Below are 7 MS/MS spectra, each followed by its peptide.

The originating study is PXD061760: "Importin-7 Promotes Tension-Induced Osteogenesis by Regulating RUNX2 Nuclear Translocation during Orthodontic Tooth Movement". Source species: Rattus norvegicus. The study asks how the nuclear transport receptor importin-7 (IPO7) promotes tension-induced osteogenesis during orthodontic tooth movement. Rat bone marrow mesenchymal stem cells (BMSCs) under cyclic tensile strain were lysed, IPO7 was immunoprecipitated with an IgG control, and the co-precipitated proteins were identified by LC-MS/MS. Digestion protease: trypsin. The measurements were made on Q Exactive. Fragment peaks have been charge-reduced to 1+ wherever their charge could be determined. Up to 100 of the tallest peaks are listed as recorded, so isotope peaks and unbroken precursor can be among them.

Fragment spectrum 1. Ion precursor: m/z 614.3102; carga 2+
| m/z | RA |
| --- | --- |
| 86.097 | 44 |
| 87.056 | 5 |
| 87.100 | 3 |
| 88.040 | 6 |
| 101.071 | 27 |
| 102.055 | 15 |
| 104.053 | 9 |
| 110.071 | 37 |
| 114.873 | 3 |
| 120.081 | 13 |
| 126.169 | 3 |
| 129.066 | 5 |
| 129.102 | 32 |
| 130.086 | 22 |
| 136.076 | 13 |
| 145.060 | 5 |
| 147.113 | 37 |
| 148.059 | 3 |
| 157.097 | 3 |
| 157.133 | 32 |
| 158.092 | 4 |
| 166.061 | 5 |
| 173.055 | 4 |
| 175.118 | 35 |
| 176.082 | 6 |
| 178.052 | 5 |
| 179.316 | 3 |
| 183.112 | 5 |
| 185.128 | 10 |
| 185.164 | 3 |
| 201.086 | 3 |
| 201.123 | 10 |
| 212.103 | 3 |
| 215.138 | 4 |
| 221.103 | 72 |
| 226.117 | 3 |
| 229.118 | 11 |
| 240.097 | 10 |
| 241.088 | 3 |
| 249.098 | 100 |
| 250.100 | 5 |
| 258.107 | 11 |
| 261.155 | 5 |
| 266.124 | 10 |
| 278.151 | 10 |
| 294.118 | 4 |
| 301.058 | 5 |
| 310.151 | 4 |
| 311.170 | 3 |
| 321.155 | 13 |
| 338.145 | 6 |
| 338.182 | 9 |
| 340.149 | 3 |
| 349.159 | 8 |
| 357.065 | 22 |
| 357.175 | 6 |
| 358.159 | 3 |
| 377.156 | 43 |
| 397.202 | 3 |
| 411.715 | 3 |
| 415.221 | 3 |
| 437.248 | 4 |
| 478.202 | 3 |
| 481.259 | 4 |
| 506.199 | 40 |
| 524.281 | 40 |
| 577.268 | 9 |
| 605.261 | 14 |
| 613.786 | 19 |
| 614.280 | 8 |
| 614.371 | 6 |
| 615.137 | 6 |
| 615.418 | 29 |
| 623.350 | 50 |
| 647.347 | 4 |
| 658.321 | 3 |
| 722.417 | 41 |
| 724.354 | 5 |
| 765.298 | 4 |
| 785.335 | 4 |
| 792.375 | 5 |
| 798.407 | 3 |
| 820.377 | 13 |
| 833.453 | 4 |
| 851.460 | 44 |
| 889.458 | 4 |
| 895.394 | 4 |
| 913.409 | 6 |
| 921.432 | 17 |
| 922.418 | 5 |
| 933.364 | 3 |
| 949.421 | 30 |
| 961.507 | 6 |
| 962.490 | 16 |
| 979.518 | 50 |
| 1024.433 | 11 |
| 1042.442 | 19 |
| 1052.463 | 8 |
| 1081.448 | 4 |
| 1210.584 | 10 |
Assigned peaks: 175.118 = y1, 338.182 = y2, 437.248 = y3, 524.281 = y4, 623.350 = y5, 722.417 = y6, 851.460 = y7, 979.518 = y8, 249.098 = b2, 377.156 = b3, 506.199 = b4, 605.261 = b5, 158.092 = y1-NH3, 321.155 = y2-NH3, 833.453 = y7-H2O, 961.507 = y8-H2O, 962.490 = y8-NH3, 481.259 = y8-H2O^2, 221.103 = a2, 349.159 = a3, 478.202 = a4, 577.268 = a5, 201.123 = internal-EV-CO, 229.118 = internal-EV, 240.097 = internal-QE-H2O, 258.107 = internal-QE, 266.124 = internal-HQ, 357.175 = internal-QEV, 415.221 = internal-EVVS, 101.071 = immonium Q, 102.055 = immonium E, 110.071 = immonium H, 136.076 = immonium Y, 250.100 = b2 M+1
Interpretation: [Gln->pyro-Glu]-QHQEVVSVYR
Probability correct: 99%
Alternative assignments: none close
Elemental formula: C54H82N16O17
Source protein: Ankycorbin (Rai14, Q5U312)
Taxon: Rattus norvegicus

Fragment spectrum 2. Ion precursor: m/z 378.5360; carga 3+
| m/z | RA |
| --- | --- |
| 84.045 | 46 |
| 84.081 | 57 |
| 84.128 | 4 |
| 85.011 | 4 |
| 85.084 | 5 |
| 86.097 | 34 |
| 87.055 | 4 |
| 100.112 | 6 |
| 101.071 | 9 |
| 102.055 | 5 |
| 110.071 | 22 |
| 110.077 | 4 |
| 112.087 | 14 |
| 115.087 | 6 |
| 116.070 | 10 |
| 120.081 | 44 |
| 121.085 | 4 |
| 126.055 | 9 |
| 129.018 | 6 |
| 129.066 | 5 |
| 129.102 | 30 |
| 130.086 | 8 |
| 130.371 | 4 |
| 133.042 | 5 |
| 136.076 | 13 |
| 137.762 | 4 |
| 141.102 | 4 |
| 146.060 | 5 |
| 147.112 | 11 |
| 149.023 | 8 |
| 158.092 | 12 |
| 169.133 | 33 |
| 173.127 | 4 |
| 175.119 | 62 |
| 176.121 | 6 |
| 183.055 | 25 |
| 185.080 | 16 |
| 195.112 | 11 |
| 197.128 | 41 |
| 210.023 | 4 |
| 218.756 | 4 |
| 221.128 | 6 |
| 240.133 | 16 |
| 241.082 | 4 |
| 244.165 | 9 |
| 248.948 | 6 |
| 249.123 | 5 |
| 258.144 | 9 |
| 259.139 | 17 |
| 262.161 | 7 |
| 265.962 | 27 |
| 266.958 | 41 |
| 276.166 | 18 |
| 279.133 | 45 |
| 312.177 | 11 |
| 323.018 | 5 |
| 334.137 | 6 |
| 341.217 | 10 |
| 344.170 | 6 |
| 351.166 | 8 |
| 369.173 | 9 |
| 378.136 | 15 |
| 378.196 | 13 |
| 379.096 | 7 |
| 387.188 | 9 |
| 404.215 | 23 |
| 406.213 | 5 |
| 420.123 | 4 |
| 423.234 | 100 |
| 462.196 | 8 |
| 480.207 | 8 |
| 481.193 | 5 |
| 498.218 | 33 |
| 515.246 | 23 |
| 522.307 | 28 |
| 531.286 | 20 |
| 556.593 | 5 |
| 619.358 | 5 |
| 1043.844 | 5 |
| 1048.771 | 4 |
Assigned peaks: 175.119 = y1, 276.166 = y2, 423.234 = y3, 522.307 = y4, 619.358 = y5, 258.144 = b2, 387.188 = b3, 515.246 = b4, 158.092 = y1-NH3, 259.139 = y2-NH3, 406.213 = y3-NH3, 240.133 = b2-H2O, 369.173 = b3-H2O, 498.218 = b4-NH3, 249.123 = b4-H2O^2, 84.045 = immonium E-H2O, 84.081 = immonium K-NH3, 101.071 = immonium Q, 102.055 = immonium E, 112.087 = immonium R-NH3, 120.081 = immonium F, 85.084 = immonium K-NH3 M+1, 121.085 = immonium F M+1, 176.121 = y1 M+1
Interpretation: KEEQPVFTR
Probability correct: 99%
Alternative assignments: none close
Elemental formula: C50H80N14O16

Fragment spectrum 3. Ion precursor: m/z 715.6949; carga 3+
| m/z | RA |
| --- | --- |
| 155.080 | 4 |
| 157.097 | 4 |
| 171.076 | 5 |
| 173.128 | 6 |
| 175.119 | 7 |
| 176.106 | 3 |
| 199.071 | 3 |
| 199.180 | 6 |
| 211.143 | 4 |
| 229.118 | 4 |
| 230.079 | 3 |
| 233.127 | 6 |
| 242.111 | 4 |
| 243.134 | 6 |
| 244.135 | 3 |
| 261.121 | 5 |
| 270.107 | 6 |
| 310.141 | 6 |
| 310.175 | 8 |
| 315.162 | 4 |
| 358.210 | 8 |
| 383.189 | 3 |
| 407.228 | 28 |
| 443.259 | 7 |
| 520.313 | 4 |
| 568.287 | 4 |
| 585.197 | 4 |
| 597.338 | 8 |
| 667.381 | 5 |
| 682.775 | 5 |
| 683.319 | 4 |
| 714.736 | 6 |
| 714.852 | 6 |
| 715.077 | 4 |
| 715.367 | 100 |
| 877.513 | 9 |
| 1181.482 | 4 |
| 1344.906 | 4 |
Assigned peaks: 310.175 = y2, 407.228 = y3, 520.313 = y4, 667.381 = y5, 877.513 = y7, 443.259 = b4, 597.338 = b6, 683.319 = b13^2, 310.141 = internal-PPD, 358.210 = internal-PLF, 585.197 = internal-PPDC[Carbamidomethyl]D
Interpretation: KKGEPGPPDC[Carbamidomethyl]DSPLFLPYK
Probability correct: 90%
Alternative assignments: none close
Elemental formula: C98H149N23O29S
Source protein: Ribosome-binding protein 1 (Rrbp1, F1M853)
Taxon: Rattus norvegicus

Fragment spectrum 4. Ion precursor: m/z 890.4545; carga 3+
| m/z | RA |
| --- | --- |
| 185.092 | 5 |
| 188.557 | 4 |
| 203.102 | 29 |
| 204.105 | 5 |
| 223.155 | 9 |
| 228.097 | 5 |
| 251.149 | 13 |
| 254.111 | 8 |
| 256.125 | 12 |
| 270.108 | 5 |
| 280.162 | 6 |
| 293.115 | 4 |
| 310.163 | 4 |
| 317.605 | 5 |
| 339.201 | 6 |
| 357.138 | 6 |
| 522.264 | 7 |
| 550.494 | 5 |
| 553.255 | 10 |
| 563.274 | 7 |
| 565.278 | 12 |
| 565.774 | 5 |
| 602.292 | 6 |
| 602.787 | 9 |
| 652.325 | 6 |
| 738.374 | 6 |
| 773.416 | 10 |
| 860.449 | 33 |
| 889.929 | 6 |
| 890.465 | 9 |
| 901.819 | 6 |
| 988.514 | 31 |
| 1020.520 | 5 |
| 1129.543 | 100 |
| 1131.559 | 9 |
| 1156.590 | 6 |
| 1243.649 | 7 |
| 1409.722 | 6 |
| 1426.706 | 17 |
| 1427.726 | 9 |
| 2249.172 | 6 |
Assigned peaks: 563.274 = y5, 773.416 = y7, 1129.543 = y11, 565.278 = y11^2, 1426.706 = y14, 251.149 = b2, 522.264 = b5, 310.163 = b6^2, 860.449 = b8, 988.514 = b9, 1156.590 = b11, 1243.649 = b12, 1409.722 = b14-H2O, 223.155 = a2, 185.092 = internal-PS, 270.108 = internal-PGD, 339.201 = internal-PLQ, 357.138 = internal-PGDS
Interpretation: HIPSSPLQQPASPSLPGDSPLSTEAR
Probability correct: 90%
Alternative assignments: none close
Elemental formula: C115H185N33O40
Source protein: Supervillin (Svil, A0A8I6GFU3)
Taxon: Rattus norvegicus

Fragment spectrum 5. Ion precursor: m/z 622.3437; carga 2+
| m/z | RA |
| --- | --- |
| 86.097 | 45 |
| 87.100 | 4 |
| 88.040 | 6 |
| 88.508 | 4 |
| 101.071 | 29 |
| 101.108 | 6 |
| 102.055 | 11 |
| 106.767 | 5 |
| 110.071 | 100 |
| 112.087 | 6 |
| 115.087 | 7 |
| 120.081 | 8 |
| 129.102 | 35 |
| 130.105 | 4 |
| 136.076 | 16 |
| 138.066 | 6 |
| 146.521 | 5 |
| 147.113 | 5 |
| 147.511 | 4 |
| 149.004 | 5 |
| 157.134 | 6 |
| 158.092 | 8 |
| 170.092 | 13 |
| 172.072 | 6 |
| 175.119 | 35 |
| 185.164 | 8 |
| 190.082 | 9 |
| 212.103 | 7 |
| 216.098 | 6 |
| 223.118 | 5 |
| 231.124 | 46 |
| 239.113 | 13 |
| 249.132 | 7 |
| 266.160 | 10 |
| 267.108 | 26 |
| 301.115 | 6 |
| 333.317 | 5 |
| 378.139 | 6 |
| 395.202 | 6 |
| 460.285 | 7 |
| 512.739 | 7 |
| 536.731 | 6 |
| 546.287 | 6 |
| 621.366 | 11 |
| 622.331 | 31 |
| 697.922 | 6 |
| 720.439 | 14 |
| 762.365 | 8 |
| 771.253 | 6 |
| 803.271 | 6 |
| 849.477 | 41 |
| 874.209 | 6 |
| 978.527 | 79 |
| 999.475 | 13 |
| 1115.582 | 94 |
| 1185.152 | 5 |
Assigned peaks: 175.119 = y1, 460.285 = y4, 720.439 = y6, 849.477 = y7, 978.527 = y8, 1115.582 = y9, 266.160 = b2, 395.202 = b3, 158.092 = y1-NH3, 249.132 = b2-NH3, 101.108 = a1, 239.113 = internal-HE-CO, 267.108 = internal-HE, 86.097 = immonium L/I, 102.055 = immonium E, 110.071 = immonium H, 112.087 = immonium R-NH3, 120.081 = immonium F, 87.100 = immonium L/I M+1
Interpretation: KHEEFIATIR
Probability correct: 99%
Alternative assignments: none close
Elemental formula: C56H90N16O16
Source protein: Zinc finger C2HC domain-containing protein 1A (Zc2hc1a, A0A8I6AU51)
Taxon: Rattus norvegicus

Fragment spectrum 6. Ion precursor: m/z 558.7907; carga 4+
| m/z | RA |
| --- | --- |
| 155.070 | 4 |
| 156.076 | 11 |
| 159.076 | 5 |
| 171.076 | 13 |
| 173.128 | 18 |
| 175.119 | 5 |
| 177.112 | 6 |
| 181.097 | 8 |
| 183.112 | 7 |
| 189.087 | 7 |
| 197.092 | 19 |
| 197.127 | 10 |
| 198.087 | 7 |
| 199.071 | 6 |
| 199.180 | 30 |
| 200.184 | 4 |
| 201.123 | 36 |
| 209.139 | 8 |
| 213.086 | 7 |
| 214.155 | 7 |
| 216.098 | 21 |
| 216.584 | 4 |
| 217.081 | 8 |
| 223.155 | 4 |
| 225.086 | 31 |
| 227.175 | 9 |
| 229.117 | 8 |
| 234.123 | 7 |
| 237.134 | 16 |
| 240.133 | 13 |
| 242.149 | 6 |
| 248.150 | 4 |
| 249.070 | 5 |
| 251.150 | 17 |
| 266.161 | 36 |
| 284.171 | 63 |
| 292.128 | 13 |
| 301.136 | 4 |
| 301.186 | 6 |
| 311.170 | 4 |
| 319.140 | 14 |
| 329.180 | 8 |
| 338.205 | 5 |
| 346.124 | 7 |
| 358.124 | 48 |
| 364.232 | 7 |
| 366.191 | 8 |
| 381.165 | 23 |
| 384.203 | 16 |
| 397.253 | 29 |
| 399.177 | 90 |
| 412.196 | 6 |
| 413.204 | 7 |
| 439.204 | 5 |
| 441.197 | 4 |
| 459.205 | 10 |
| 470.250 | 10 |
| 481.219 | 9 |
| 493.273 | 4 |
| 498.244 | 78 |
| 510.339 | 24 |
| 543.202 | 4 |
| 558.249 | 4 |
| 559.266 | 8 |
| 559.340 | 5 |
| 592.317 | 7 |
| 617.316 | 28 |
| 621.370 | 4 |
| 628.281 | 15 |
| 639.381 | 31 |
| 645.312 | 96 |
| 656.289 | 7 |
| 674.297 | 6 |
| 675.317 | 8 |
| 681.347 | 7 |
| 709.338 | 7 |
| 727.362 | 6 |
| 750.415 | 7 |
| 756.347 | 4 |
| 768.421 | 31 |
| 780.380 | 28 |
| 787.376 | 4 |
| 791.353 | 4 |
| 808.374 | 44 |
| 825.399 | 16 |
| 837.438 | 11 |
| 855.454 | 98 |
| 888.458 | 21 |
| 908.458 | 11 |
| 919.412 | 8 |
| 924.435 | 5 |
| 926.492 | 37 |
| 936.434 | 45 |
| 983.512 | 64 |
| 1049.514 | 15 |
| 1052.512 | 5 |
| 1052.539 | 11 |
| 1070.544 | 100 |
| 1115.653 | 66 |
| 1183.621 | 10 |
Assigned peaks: 284.171 = y2, 397.253 = y3, 510.339 = y4, 639.381 = y5, 768.421 = y6, 855.454 = y7, 926.492 = y8, 983.512 = y9, 1070.544 = y10, 1183.621 = y11, 592.317 = y11^2, 399.177 = b3, 498.244 = b4, 645.312 = b5, 808.374 = b6, 936.434 = b7, 1049.514 = b8, 266.161 = y2-H2O, 621.370 = y5-H2O, 750.415 = y6-H2O, 837.438 = y7-H2O, 1052.539 = y10-H2O, 381.165 = b3-H2O, 481.219 = b4-NH3, 628.281 = b5-NH3, 791.353 = b6-NH3, 919.412 = b7-NH3, 234.123 = a2, 470.250 = a4, 617.316 = a5, 780.380 = a6, 159.076 = internal-AS, 173.128 = internal-LS-CO, 183.112 = internal-LS-H2O, 189.087 = internal-SE-CO, 198.087 = internal-SGA-H2O, 199.071 = internal-SE-H2O, 199.180 = internal-LL-CO, 201.123 = internal-LS, 209.139 = internal-HV-CO, 214.155 = internal-QL-CO, 216.098 = internal-SGA, 217.081 = internal-SE, 223.155 = internal-LH-CO, 227.175 = internal-LL, 237.134 = internal-HV, 242.149 = internal-QL, 251.150 = internal-LH, 292.128 = internal-YQ, 329.180 = internal-LSGA, 346.124 = internal-SEE, 364.232 = internal-LLH, 384.203 = internal-FHV, 459.205 = internal-SEEL, 493.273 = internal-ELLH, 200.184 = internal-LL-CO M+1
Interpretation: NFHVFYQLLSGASEELLHK
Probability correct: 99%
Alternative assignments: none close
Elemental formula: C104H154N26O29
Source protein: Unconventional myosin-Ib (Myo1b, Q05096)
Taxon: Rattus norvegicus

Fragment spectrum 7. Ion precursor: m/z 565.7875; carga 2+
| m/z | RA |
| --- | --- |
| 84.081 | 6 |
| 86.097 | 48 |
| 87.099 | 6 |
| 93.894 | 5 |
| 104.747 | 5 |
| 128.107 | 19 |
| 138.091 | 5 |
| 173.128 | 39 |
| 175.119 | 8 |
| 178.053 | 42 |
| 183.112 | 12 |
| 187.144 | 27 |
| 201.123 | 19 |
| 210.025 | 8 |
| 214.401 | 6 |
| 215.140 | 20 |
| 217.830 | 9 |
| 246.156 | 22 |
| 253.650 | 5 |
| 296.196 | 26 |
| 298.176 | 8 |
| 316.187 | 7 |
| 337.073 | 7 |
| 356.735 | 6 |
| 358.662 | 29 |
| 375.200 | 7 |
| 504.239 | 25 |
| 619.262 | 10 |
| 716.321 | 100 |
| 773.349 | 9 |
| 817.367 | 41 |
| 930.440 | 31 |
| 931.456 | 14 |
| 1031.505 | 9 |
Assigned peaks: 175.119 = y1, 246.156 = y2, 375.200 = y3, 504.239 = y4, 619.262 = y5, 716.321 = y6, 358.662 = y6^2, 817.367 = y7, 930.440 = y8, 1031.505 = y9, 201.123 = b2, 183.112 = b2-H2O, 296.196 = b3-H2O, 173.128 = a2, 187.144 = internal-TL-CO, 215.140 = internal-TL, 298.176 = internal-TLT-H2O, 316.187 = internal-TLT, 86.097 = immonium L/I, 87.099 = immonium L/I M+1
Interpretation: VTLTPDEEAR
Probability correct: 99%
Alternative assignments: none close
Elemental formula: C47H79N13O19